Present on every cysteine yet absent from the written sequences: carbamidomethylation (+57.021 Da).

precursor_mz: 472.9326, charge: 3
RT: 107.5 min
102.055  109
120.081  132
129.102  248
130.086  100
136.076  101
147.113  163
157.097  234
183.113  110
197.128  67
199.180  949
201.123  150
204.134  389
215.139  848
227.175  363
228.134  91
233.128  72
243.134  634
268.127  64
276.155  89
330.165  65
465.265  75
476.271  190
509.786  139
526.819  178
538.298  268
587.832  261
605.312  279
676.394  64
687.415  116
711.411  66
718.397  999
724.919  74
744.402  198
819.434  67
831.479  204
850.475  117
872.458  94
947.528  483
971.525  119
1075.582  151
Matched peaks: 147.113 is y(1) | 204.134 is y(2) | 687.415 is y(6) | 850.475 is y(7) | 947.528 is y(8) | 509.786 is y(9)++ | 1075.582 is y(10) | 538.298 is y(10)++ | 587.832 is y(11)++ | 243.134 is b(2) | 129.102 is y(1)-H2O | 130.086 is y(1)-NH3 | 465.265 is y(8)-H2O++ | 215.139 is a(2) | 157.097 is VG internal | 228.134 is VGA internal | 744.402 is PYLRVD internal | 102.055 is imm(E) | 136.076 is imm(Y)
Peptide: LEVGAPYLRVDGK
Estimated confidence: 0.99
Elemental formula: C64H105N17O19 | Precursor mass error: -0.9 ppm | Neutral mass: 1415.776 Da

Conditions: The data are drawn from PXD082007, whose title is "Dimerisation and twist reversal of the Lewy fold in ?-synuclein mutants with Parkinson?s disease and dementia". This one is from Homo sapiens. The sample: material: brain; extract: sarkosyl-insoluble fraction; clinical group: Parkinson's disease; method: label-free LC-MS/MS, Q Exactive Plus. Digestion: trypsin. Fragmentation: HCD.